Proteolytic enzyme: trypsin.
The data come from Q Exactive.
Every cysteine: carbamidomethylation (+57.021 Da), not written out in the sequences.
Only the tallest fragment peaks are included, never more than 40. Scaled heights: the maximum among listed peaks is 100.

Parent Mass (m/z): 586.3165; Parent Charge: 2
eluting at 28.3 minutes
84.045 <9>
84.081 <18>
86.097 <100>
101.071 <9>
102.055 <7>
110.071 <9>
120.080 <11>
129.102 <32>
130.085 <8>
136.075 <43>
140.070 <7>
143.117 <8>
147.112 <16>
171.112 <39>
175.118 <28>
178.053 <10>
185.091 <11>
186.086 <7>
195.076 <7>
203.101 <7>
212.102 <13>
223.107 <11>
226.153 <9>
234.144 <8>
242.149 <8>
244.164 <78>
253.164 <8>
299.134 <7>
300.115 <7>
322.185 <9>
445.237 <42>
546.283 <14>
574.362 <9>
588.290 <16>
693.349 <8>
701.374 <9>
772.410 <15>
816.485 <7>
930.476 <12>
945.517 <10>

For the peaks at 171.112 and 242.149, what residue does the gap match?
The separation is 71.037, consistent with alanine (A) at residue mass 71.037.

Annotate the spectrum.
- 84.045: imm. Q-NH3
- 84.081: imm. K-NH3
- 86.097: imm. L/I
- 101.071: imm. Q
- 129.102: y1-H2O
- 130.085: y1-NH3
- 143.117: a2
- 147.112: y1
- 171.112: b2
- 186.086: GAG internal
- 226.153: y2-H2O
- 242.149: b3
- 244.164: y2
- 588.290: y5
- 701.374: y6
- 772.410: y7
- 930.476: y9

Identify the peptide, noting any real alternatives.
#1 LGAGTALTQDPK: confident, 99%